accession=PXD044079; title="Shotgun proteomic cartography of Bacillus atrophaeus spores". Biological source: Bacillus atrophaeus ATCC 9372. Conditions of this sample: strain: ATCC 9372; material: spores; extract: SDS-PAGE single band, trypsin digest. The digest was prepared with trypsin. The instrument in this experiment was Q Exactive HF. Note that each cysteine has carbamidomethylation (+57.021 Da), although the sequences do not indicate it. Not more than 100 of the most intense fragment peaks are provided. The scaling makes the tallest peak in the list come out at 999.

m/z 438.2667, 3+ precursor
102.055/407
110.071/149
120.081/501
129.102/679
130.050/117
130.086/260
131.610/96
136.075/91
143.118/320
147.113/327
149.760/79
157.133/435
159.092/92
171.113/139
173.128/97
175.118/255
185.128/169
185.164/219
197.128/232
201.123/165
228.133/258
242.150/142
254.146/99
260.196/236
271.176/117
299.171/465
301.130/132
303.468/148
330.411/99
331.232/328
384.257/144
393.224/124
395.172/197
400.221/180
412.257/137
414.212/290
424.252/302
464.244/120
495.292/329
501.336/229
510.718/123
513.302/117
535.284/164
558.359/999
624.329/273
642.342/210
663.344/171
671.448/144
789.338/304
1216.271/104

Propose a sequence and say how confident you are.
{"ELKAAELGGIAIK": "secure"}

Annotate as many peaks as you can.
147.113 is y1, 260.196 is y2, 331.232 is y3, 501.336 is y5, 558.359 is y6, 671.448 is y7, 513.302 is b5, 642.342 is b6, 129.102 is y1-H2O, 130.086 is y1-NH3, 424.252 is b4-H2O, 495.292 is b5-H2O, 624.329 is b6-H2O, 102.055 is a1, 228.133 is int LGG, 242.150 is int GIA, 271.176 is int KAA, 299.171 is int GGIA, 384.257 is int LKAA, 400.221 is int KAAE

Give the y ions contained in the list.
y1, y2, y3, y5, y6 and y7.

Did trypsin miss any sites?
The enzyme failed to cut after K3, giving a count of 1.

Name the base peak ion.
Assignment for m/z 558.359: y6, i.e. the last 6 residues (GGIAIK), charge 1+.